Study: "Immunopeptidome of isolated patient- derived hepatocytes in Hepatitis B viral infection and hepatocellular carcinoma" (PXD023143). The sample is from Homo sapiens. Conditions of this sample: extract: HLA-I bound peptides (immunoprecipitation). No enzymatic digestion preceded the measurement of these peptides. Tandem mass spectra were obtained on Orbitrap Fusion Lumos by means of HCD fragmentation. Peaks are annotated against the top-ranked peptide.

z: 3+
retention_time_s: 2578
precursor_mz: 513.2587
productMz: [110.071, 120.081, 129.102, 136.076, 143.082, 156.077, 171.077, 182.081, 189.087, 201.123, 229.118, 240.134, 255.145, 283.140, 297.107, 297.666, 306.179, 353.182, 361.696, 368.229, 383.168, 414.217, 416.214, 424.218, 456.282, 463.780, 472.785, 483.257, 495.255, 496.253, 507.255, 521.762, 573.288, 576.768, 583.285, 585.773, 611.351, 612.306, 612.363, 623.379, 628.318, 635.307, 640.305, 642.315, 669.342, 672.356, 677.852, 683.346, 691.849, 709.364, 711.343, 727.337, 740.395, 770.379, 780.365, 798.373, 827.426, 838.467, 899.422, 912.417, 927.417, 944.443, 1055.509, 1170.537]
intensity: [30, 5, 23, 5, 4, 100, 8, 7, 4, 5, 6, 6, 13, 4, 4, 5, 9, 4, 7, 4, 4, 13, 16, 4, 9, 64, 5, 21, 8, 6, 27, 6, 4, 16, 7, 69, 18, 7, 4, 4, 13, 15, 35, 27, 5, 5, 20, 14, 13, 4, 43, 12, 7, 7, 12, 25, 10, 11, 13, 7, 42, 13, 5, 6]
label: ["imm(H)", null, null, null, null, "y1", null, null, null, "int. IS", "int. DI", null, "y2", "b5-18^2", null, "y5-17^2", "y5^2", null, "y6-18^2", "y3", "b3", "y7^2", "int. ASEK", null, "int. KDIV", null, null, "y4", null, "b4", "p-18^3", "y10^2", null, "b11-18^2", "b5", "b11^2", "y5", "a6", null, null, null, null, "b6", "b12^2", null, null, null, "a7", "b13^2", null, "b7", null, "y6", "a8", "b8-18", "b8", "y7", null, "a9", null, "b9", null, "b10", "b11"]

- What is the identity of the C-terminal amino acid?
  H = histidine.

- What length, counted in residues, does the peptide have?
  Its length is 14 residues.

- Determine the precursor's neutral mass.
  The calculation (m/z − 1.00728) × 3 returns 1536.754 Da.

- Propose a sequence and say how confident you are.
  [Gln->pyro-Glu]-QDRISGASEKDIVH [confident]

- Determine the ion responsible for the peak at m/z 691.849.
  At m/z 691.849: b13^2, corresponding to the first 13 residues (QDRISGASEKDIV), charge 2+.